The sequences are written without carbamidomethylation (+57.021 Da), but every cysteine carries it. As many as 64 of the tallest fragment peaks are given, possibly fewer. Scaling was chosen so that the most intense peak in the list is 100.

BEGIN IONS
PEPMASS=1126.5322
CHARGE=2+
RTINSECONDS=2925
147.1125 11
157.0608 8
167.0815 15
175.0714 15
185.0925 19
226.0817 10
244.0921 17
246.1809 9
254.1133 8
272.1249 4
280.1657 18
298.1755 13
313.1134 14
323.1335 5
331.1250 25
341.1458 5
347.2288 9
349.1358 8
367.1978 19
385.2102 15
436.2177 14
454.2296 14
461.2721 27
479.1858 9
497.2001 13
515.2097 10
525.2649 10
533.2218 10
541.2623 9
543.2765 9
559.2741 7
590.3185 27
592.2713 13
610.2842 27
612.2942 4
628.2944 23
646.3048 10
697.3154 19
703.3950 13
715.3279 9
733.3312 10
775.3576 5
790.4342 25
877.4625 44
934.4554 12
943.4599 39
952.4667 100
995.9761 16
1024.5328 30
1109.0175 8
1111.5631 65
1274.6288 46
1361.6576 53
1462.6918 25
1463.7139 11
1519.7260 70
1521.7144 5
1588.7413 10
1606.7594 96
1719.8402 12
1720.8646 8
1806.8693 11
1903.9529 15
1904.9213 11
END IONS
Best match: SSSSPSLSGTSYSFSSLENTVK, confident, 99%
Mods: none | Formula: C95H150N24O39 | Monoisotopic mass: 2251.0492 Da | Error: +0.3 ppm | Bond coverage: 20 of 21 | Neutral mass: 2251.050 Da
Assignments:
952.4667  y18^2+
1606.7594  y15
1519.7260  y14
1111.5631  y10
1361.6576  y12
1274.6288  y11
877.4625  y8
943.4599  y18-H2O^2+
1024.5328  y9
461.2721  y4
590.3185  y5
331.1250  b4-H2O
790.4342  y7
1462.6918  y13
628.2944  b7-H2O
185.0925  SP internal
280.1657  PSL-H2O internal
244.0921  b3-H2O
995.9761  y19^2+
175.0714  b2
385.2102  SPSL internal
167.0815  SP-H2O internal
703.3950  y6
298.1755  PSL internal
1719.8402  y16
147.1125  y1
1806.8693  y17
1588.7413  y15-H2O
733.3312  b8
646.3048  b7
515.2097  b6-H2O
533.2218  b6
347.2288  y3
246.1809  y2
715.3279  b8-H2O
543.2765  PSLSGT internal
254.1133  SSP-H2O internal
349.1358  b4
157.0608  b2-H2O
272.1249  SSP internal

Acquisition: Organism: Homo sapiens. Dissociation method: HCD.